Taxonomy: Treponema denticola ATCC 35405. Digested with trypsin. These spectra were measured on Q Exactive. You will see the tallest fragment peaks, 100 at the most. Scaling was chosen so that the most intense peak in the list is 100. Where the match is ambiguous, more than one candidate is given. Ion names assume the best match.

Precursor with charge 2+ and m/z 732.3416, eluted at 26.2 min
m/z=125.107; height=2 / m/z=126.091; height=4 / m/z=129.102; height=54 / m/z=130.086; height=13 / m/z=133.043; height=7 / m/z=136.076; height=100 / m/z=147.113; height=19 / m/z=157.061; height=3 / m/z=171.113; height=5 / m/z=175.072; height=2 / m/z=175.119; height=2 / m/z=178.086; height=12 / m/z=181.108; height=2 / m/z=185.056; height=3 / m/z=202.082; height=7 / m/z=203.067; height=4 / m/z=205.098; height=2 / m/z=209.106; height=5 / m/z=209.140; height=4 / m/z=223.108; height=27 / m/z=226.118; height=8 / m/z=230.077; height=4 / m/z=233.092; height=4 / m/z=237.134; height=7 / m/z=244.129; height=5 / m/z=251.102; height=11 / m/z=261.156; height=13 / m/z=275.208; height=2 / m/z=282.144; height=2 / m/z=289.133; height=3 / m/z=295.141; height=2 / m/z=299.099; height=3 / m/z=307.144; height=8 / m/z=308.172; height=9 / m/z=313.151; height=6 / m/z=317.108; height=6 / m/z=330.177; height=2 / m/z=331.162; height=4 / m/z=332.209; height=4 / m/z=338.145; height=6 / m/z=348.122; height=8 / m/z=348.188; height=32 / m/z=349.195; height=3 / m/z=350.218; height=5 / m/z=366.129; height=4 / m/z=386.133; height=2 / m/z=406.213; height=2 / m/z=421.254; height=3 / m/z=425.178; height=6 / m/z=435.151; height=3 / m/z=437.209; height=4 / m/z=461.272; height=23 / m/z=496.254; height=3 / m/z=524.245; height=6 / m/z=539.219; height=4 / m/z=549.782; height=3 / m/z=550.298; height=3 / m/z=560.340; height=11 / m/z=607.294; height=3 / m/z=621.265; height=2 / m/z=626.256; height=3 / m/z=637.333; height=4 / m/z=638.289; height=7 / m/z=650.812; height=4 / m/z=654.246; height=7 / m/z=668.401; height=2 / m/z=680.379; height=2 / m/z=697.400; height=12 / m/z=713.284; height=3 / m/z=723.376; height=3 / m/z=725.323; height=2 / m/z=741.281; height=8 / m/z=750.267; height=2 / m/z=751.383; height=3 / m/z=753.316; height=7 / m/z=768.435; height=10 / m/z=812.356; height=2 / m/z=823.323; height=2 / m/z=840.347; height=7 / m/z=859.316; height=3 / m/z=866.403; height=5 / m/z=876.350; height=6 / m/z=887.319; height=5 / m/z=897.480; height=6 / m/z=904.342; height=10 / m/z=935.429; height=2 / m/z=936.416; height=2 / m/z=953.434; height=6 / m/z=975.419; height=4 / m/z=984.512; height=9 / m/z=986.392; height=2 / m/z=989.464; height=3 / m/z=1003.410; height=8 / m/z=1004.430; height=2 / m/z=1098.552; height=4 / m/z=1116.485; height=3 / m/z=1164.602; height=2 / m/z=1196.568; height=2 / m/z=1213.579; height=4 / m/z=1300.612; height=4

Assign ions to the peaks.
147.113 = y1, 261.156 = y2, 348.188 = y3, 461.272 = y4, 560.340 = y5, 697.400 = y6, 768.435 = y7, 897.480 = y8, 984.512 = y9, 1098.552 = y10, 549.782 = y10(2+), 1213.579 = y11, 607.294 = y11(2+), 1300.612 = y12, 650.812 = y12(2+), 251.102 = b2, 366.129 = b3, 904.342 = b8, 1003.410 = b9, 1116.485 = b10, 129.102 = y1-H2O, 130.086 = y1-NH3, 244.129 = y2-NH3, 330.177 = y3-H2O, 331.162 = y3-NH3, 680.379 = y6-NH3, 233.092 = b2-H2O, 348.122 = b3-H2O, 887.319 = b8-NH3, 986.392 = b9-NH3, 223.108 = a2, 876.350 = a8, 975.419 = a9, 175.072 = internal-SD-CO, 185.056 = internal-SD-H2O, 202.082 = internal-NS, 203.067 = internal-SD, 209.140 = internal-HV-CO, 230.077 = internal-DN, 237.134 = internal-HV, 299.099 = internal-SDN-H2O, 308.172 = internal-AHV, 317.108 = internal-SDN, 338.145 = internal-EAH, 350.218 = internal-HVI, 421.254 = internal-AHVI, 425.178 = internal-SEAH, 136.076 = immonium Y

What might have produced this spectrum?
1. YSDNSEAHVISNK	0.99

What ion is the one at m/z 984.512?
Peak m/z 984.512 -> y9: the last 9 residues (SEAHVISNK), charge 1+.

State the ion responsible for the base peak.
Peak m/z 136.076 -> immonium Y: the immonium ion of tyrosine.

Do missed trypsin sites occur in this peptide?
No site was missed.